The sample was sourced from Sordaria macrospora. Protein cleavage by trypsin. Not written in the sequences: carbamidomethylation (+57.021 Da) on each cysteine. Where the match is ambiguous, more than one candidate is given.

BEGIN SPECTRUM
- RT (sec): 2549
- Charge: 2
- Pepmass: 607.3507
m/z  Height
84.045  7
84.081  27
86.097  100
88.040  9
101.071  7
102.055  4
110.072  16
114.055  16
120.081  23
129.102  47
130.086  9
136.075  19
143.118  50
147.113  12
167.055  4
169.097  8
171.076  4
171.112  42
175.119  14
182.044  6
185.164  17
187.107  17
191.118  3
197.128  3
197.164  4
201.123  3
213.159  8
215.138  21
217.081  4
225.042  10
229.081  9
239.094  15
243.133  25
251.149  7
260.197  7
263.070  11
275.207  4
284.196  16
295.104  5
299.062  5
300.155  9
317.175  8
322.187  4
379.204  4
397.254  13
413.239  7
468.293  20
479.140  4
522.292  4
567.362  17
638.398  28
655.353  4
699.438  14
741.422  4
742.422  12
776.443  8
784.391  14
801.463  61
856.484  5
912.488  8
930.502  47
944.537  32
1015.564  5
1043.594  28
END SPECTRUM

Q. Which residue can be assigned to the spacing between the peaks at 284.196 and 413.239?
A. The gap amounts to 129.043; the matching residue is glutamate (E) at residue mass 129.043.

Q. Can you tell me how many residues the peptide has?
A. 11 amino acid residues.

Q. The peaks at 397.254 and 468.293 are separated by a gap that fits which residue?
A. Peak-to-peak difference 71.039; matches alanine (A), residue mass 71.037.

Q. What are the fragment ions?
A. 86.097 = imm(L/I), 801.463 = y7, 143.118 = a2, 129.102 = y1-H2O, 930.502 = y8, 171.112 = b2, 1043.594 = y9, 638.398 = y6, 84.081 = imm(K-NH3), 243.133 = int IE, 215.138 = int IE-CO, 468.293 = y4, 136.075 = imm(Y), 185.164 = int VI-CO, 567.362 = y5, 284.196 = b3, 110.072 = imm(H), 397.254 = y3, 147.113 = y1, 130.086 = y1-NH3, 213.159 = int VI, 912.488 = y8-H2O, 251.149 = int HL, 260.197 = y2, 84.045 = imm(E-H2O), 413.239 = b4, 522.292 = y9^2, 322.187 = int AHL, 102.055 = imm(E)

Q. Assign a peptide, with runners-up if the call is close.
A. AVIEYAVAHLK (0.99)